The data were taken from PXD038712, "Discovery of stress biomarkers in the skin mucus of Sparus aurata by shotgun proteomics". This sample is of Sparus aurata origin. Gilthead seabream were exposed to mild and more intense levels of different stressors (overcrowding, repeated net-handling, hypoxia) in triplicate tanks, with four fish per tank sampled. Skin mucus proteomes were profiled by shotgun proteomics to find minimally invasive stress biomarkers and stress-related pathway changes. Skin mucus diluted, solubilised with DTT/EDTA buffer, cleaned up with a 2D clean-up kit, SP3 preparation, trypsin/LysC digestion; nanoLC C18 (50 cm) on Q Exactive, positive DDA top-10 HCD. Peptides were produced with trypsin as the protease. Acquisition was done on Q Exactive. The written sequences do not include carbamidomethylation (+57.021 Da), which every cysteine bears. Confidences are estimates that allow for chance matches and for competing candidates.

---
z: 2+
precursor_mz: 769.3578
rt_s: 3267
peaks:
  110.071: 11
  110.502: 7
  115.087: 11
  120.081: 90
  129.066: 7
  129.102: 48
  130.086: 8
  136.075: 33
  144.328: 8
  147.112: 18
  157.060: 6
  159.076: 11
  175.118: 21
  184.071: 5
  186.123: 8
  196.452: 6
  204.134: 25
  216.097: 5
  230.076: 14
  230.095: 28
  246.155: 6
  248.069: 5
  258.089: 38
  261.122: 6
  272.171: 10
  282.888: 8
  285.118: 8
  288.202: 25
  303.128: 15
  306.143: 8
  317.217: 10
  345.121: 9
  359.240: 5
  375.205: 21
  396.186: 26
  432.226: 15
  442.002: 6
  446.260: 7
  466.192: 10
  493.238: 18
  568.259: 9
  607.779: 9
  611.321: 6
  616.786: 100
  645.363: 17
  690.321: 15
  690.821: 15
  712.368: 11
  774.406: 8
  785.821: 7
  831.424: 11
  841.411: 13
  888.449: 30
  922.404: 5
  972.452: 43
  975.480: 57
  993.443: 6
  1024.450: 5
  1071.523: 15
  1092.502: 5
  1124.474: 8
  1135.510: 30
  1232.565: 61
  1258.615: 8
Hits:
- SAFPCSGGESQALAR (0.99)
Elemental formula: C63H100N20O23S
Theoretical neutral mass: 1536.6991 Da
Protein match: Cryptochrome DASH (cry-dash, A0A671XST7)
Position in protein: 256-270
Measured neutral mass: 1536.701 Da
Order taken from the database: S1-A2, S10-A12
Assignments: [(616.79, "y12^2"), (120.08, "imm. F"), (1232.57, "y12"), (975.48, "y10"), (258.09, "int. PC"), (888.45, "y9"), (1135.51, "y11"), (230.10, "int. PC-CO"), (175.12, "y1"), (645.36, "y6"), (690.32, "y13^2"), (690.82, "y13^2 iso1"), (159.08, "b2"), (831.42, "y8"), (607.78, "y12-H2O^2"), (568.26, "y11^2"), (345.12, "int. PCS"), (774.41, "y7"), (306.14, "b3"), (246.16, "y2"), (248.07, "int. CS"), (216.10, "int. SQ"), (359.24, "y3")]